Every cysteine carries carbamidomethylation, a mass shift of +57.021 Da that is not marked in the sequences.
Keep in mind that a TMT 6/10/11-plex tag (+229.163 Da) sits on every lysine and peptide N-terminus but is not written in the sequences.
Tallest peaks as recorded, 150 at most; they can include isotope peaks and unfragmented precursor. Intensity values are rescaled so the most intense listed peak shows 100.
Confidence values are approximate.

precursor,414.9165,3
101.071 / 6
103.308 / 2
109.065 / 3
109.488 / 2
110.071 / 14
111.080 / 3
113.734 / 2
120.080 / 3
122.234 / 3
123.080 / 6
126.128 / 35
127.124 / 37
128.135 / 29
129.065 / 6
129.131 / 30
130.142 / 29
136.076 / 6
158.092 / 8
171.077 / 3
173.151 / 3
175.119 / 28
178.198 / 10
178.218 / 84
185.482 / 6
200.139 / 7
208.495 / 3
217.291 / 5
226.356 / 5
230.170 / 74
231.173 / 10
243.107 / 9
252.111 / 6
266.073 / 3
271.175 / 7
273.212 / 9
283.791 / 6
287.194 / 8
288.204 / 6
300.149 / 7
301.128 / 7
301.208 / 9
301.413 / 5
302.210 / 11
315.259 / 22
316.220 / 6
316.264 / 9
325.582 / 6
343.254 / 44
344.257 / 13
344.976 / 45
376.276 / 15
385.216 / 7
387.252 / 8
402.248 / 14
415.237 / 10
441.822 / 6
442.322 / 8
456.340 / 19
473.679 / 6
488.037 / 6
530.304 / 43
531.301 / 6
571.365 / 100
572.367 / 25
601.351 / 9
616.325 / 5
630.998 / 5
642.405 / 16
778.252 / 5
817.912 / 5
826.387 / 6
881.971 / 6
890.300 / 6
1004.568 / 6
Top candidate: LLDAAGANLR (very high)
PTMs: only the fixed ones; Elemental formula: C51[13C]4H96N15[15N]O16; Theoretical neutral mass: 1241.7295 Da; Mass error: -1.4 ppm; Matched intensity: 60%; Bond coverage: 8 of 9; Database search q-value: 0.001; Source protein: Glyoxylate reductase/hydroxypyruvate reductase (Grhpr, Q91Z53); Location: 67-76; Residues whose order the peaks leave open: G6-A7
Peak labels: 126.128 tag reporter, 127.124 tag reporter, 128.135 tag reporter, 129.131 tag reporter, 130.142 tag reporter, 158.092 y1-NH3, 175.119 y1, 230.170 intact tag, 231.173 intact tag 13C, 243.107 internal GAN, 271.175 y2-NH3, 288.204 y2, 315.259 a1, 316.264 a1 13C, 343.254 b1, 344.257 b1 13C, 385.216 y3-NH3, 402.248 y3, 456.340 b2, 530.304 y5, 571.365 b3, 572.367 b3 13C, 601.351 y6, 642.405 b4

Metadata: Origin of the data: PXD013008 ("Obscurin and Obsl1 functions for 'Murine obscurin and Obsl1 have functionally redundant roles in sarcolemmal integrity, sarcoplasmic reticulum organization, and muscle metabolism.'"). organism=Mus musculus. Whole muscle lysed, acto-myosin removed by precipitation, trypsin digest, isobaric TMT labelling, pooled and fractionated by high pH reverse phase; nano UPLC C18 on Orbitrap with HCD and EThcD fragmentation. Experimental condition: run type: fraction series; material: tibialis anterior muscle. Digestion: trypsin. The spectra come from LTQ Orbitrap Elite, and fragmentation was by HCD.